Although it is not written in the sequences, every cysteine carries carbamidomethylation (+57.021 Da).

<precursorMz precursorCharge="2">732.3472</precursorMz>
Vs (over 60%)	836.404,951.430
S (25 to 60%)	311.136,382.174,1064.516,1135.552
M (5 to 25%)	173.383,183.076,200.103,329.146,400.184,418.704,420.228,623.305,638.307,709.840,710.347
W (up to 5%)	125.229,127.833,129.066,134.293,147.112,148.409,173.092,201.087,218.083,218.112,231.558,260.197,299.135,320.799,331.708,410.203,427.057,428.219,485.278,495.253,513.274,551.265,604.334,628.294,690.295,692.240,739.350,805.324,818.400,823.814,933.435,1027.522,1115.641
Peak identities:
  147.112 y1
  260.197 y2
  420.228 y3
  551.265 y4
  638.307 y5
  739.350 y6
  836.404 y7
  418.704 y7(2+)
  951.430 y8
  1064.516 y9
  1135.552 y10
  201.087 b2
  329.146 b3
  400.184 b4
  513.274 b5
  628.294 b6
  623.305 y11-H2O(2+)
  183.076 b2-H2O
  311.136 b3-H2O
  382.174 b4-H2O
  495.253 b5-H2O
  173.092 a2
  200.103 internal-AQ
  428.219 internal-QAID
  690.295 internal-PTSMCL
Best candidate: EAQAIDPTSMCLK
Certainty: near certain
Mass error: +0.2 ppm
Bond coverage: 11 of 12
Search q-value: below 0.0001
Protein match: Electron transfer flavoprotein subunit beta (etfB2, A0A0D8FTU7)
Position in protein: 15-27
Organism: Ferrimicrobium acidiphilum
Observed mass: 1462.680 Da

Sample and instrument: The sample was sourced from Ferrimicrobium acidiphilum DSM 19497. The sample: strain: DSM 19497; material: cells. Protein cleavage by trypsin. Mass spectrometer: Orbitrap Fusion. Fragmentation method: HCD.